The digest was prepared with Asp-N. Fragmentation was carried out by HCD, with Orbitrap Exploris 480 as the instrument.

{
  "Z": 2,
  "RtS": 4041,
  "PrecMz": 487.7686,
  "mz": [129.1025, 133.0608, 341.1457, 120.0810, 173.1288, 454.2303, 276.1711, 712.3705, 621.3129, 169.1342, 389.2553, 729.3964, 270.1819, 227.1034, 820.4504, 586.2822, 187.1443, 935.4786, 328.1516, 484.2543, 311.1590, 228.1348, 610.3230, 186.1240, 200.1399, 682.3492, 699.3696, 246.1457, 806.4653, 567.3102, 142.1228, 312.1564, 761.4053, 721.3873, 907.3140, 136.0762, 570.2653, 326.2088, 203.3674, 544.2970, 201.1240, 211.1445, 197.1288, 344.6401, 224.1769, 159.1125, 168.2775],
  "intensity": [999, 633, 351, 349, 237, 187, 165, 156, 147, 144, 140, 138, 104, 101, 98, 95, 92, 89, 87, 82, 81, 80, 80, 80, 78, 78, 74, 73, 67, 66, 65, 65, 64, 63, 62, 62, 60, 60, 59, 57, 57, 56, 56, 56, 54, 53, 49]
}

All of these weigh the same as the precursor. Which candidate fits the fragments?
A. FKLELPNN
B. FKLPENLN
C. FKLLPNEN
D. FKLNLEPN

FKLPENLN, option B. Matches among the b and y ions: 5 for A, 7 for B, 5 for C and 5 for D.

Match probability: 0.95
Interpreted peaks: y1 = 133.0608, y2 = 246.1457, y5 = 586.2822, y6 = 699.3696, b2 = 276.1711, b3 = 389.2553, b6 = 729.3964, y2-H2O = 228.1348, y6-NH3 = 682.3492, b6-NH3 = 712.3705, int(PEN) = 341.1457, int(LPEN) = 454.2303, Imm-F = 120.0810